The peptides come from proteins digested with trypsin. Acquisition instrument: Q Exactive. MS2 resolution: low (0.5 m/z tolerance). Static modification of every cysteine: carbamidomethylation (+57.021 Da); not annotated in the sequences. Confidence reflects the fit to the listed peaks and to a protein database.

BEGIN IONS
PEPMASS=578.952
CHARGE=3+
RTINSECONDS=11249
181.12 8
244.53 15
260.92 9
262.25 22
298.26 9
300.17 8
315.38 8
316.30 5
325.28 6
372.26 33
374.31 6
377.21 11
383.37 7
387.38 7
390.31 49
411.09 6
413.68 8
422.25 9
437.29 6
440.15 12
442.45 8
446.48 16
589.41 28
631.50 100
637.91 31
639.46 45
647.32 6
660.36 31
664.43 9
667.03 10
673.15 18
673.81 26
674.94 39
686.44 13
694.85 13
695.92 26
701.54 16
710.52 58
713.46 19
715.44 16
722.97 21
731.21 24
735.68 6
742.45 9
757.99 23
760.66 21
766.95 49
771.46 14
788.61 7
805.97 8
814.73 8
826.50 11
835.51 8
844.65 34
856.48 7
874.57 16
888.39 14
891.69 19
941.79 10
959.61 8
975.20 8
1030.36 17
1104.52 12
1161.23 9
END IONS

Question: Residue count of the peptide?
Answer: Residues: 17.

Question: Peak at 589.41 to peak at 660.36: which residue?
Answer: Gap 70.95: alanine (A), residue mass 71.04.

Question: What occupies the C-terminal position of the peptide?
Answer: Residue: lysine (K).

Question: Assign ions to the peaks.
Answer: 262.25 y2, 298.26 b3-H2O, 387.38 b4, 390.31 y3, 437.29 y8-H2O^2+, 446.48 y8^2+, 589.41 b6, 631.50 y6, 637.91 b13^2+, 639.46 y12^2+, 660.36 b7, 664.43 b14-H2O^2+, 673.81 b14^2+, 674.94 y13^2+, 710.52 y14^2+, 713.46 b8-H2O, 742.45 y7-H2O, 760.66 y7, 766.95 y15^2+, 826.50 b9-H2O, 844.65 b9, 891.69 y8, 1104.52 b11

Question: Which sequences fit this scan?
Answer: DSLAAMAALMEGLAQDK, 99%

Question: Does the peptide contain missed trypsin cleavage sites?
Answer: No missed sites.

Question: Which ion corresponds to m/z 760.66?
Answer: The ion observed at m/z 760.66 is y7. It represents the last 7 residues (EGLAQDK), charge 1+.

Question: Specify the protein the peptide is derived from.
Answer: Ciliary rootlet coiled-coil protein 2 (CROCC2, H7BZ55), residues 621 to 637.

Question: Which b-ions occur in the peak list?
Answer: b4, b6, b7, b9, b11, b13 and b14.